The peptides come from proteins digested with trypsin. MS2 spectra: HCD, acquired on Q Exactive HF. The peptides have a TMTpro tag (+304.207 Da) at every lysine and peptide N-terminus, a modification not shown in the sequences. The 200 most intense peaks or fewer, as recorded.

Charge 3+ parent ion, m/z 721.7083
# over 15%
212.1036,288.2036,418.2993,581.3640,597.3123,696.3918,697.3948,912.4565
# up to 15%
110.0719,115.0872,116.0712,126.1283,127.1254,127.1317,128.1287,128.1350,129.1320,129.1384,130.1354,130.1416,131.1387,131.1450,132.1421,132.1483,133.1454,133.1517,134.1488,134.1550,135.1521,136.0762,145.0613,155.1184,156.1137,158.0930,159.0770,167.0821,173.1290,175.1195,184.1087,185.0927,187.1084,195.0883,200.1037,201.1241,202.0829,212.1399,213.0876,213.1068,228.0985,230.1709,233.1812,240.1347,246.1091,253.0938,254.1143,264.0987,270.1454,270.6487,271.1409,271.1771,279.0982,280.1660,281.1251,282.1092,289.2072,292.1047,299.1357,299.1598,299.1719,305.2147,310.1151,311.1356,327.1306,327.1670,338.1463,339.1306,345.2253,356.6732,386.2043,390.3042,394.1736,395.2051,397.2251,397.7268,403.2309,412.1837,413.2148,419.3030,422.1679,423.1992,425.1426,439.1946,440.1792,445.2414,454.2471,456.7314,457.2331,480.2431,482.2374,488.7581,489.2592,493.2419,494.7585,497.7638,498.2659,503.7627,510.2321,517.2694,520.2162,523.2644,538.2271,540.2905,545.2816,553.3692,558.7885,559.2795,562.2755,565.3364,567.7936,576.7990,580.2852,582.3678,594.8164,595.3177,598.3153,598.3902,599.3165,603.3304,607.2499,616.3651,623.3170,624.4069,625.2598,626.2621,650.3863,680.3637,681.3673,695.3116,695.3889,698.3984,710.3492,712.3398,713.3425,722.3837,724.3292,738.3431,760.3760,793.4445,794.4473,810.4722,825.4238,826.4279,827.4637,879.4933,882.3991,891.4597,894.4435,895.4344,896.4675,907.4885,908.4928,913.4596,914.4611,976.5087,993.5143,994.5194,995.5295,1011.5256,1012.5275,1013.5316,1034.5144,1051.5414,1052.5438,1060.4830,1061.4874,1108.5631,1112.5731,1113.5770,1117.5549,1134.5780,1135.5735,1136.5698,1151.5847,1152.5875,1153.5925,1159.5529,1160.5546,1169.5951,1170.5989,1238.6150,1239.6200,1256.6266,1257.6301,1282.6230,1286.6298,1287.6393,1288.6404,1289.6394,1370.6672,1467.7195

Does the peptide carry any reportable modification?
No reportable modification.

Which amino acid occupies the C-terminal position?
Arginine, R.

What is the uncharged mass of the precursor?
Evaluating 3 × (m/z − 1.00728) gives 2162.103 Da.

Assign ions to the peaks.
175.1195 → y1 +R
288.2036 → y2 +I
403.2309 → y3 +D
540.2905 → y4 +H
270.6487 → y4²⁺
597.3123 → y5 +G
299.1598 → y5²⁺
712.3398 → y6 +D
356.6732 → y6²⁺
825.4238 → y7 +L
413.2148 → y7²⁺
912.4565 → y8 +S
456.7314 → y8²⁺
1011.5256 → y9 +V
1112.5731 → y10 +T
1169.5951 → y11 +G
1256.6266 → y12 +S
1370.6672 → y13 +N
1467.7195 → y14 +P
418.2993 → b1 +L
581.3640 → b2 +Y
696.3918 → b3 +D
793.4445 → b4 +P
907.4885 → b5 +N
994.5194 → b6 +S
1051.5414 → b7 +G
1152.5875 → b8 +T
158.0930 → y1-NH3
271.1771 → y2-NH3
386.2043 → y3-NH3
523.2644 → y4-NH3
580.2852 → y5-NH3
695.3116 → y6-NH3
894.4435 → y8-H2O
895.4344 → y8-NH3
993.5143 → y9-H2O
1151.5847 → y11-H2O
1238.6150 → y12-H2O
976.5087 → b6-H2O
1034.5144 → b7-NH3
1134.5780 → b8-H2O
390.3042 → a1
553.3692 → a2
879.4933 → a5
145.0613 → SG internal
159.0770 → GT internal
173.1290 → TV-CO internal
184.1087 → PN-CO internal
185.0927 → DP-CO internal
187.1084 → VS internal
195.0883 → GH internal
201.1241 → TV internal
202.0829 → NS internal
212.1036 → PN internal
213.0876 → DP internal
228.0985 → SGT-H2O internal
246.1091 → SGT internal
253.0938 → HD internal
279.0982 → YD internal
281.1251 → PNS-H2O internal
299.1357 → PNS internal
310.1151 → DGH internal
327.1306 → DPN internal
423.1992 → LDGH internal
425.1426 → DGHD internal
110.0719 → imm(H)
136.0762 → imm(Y)
305.2147 → intact tag
126.1283 → reporter ion
127.1254 → reporter ion
127.1317 → reporter ion
128.1287 → reporter ion
128.1350 → reporter ion
129.1320 → reporter ion
129.1384 → reporter ion
130.1354 → reporter ion
130.1416 → reporter ion
131.1387 → reporter ion
131.1450 → reporter ion
132.1421 → reporter ion
132.1483 → reporter ion
133.1454 → reporter ion
133.1517 → reporter ion
134.1488 → reporter ion
134.1550 → reporter ion
135.1521 → reporter ion
213.1068 → PN internal 13C
289.2072 → y2 13C
419.3030 → b1 13C
457.2331 → y8²⁺ 13C
582.3678 → b2 13C
598.3153 → y5 13C
599.3165 → y5 13C2
697.3948 → b3 13C
698.3984 → b3 13C2
713.3425 → y6 13C
794.4473 → b4 13C
826.4279 → y7 13C
908.4928 → b5 13C
913.4596 → y8 13C
914.4611 → y8 13C2
995.5295 → b6 13C
1012.5275 → y9 13C
1013.5316 → y9 13C2
1052.5438 → b7 13C
1113.5770 → y10 13C
1135.5735 → b8-H2O 13C
1136.5698 → b8-H2O 13C2
1153.5925 → b8 13C
1170.5989 → y11 13C
1239.6200 → y12-H2O 13C
1257.6301 → y12 13C

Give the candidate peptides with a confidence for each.
LYDPNSGTVSLDGHDIR (confident)

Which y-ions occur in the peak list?
y1, y2, y3, y4, y5, y6, y7, y8, y9, y10, y11, y12, y13 and y14.

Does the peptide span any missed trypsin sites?
There are none.